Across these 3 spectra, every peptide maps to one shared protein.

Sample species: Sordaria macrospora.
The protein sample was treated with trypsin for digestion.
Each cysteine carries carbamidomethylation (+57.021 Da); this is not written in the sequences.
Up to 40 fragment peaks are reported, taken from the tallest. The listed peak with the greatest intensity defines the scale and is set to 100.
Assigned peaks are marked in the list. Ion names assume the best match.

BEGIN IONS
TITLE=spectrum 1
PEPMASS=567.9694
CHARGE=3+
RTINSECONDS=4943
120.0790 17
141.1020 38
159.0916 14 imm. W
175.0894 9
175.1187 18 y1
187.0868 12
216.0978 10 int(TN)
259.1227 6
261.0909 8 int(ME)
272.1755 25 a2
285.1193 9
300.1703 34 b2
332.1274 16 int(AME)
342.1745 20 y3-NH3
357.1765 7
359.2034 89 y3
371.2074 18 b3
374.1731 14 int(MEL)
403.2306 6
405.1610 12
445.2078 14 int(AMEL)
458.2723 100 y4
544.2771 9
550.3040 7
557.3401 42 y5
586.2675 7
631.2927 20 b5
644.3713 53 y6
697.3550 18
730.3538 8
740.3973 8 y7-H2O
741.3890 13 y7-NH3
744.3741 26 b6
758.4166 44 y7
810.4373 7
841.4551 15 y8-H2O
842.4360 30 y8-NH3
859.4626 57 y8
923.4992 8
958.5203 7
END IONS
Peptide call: LWAMELVTNSVVPSR
Confidence: high

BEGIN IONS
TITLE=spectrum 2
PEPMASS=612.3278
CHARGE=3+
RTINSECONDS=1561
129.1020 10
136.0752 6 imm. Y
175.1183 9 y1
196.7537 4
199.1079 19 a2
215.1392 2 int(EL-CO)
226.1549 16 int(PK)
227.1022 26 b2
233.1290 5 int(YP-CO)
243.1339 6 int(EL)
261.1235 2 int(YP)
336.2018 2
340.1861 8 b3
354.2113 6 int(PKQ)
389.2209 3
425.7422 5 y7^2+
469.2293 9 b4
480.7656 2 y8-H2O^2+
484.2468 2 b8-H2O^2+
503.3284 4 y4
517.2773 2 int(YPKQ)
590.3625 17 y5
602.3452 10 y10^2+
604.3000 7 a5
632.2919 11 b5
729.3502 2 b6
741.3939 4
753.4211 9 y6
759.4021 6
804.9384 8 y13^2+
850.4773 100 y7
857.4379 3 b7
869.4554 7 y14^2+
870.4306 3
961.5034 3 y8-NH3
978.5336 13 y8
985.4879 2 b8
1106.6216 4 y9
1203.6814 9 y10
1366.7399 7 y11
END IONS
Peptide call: PELEYPKQPYSTVKR
Confidence: high

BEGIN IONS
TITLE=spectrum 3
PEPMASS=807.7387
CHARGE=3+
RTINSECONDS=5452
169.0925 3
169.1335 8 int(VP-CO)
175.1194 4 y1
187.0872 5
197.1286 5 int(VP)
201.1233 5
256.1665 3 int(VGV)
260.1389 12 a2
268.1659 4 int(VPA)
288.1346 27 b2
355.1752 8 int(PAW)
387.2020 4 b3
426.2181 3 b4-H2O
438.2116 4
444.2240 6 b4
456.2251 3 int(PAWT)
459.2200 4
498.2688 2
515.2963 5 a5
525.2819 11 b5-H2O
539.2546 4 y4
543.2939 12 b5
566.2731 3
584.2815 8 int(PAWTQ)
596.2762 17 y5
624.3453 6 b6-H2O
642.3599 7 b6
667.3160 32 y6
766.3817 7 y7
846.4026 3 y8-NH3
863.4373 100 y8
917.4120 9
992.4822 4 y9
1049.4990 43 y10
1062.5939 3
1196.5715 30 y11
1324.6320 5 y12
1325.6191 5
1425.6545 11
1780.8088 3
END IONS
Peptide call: TWVGVVPAWTQFGEPVAGSYNR
Confidence: high

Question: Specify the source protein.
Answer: Flavin-nucleotide-binding protein (SMACR_03861, A0A8S8ZK57).

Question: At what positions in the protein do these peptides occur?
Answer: PELEYPKQPYSTVKR (2-16), LWAMELVTNSVVPSR (144-158), TWVGVVPAWTQFGEPVAGSYNR (209-230).

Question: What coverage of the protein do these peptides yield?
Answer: 52 of 267 residues, which is 19%.